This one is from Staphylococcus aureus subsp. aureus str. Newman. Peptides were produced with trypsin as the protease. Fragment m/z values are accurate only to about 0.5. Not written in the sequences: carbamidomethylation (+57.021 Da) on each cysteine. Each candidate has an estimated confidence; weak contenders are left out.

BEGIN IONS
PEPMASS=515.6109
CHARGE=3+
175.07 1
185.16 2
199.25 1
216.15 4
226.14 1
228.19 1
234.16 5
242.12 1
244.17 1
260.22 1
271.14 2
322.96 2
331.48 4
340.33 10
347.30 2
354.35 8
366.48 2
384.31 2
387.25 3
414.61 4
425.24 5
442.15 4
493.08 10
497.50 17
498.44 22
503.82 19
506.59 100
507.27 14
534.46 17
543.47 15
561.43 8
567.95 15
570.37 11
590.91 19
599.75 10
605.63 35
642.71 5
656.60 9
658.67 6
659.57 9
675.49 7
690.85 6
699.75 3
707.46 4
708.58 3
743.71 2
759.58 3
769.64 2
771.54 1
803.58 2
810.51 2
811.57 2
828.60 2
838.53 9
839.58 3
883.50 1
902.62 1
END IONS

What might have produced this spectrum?
RLANDHYNTLISK - 0.99

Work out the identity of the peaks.
| m/z | ion |
|---|---|
| 234.16 | y2 |
| 347.30 | y3 |
| 561.43 | y5 |
| 675.49 | y6 |
| 838.53 | y7 |
| 570.37 | b5 |
| 707.46 | b6 |
| 354.35 | b6++ |
| 493.08 | b8++ |
| 543.47 | b9++ |
| 599.75 | b10++ |
| 656.60 | b11++ |
| 216.15 | y2-H2O |
| 534.46 | b9-H2O++ |
| 590.91 | b10-H2O++ |
| 839.58 | y7 iso1 |

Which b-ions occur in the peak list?
b5, b6, b8, b9, b10 and b11.

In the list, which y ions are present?
y2, y3, y5, y6 and y7.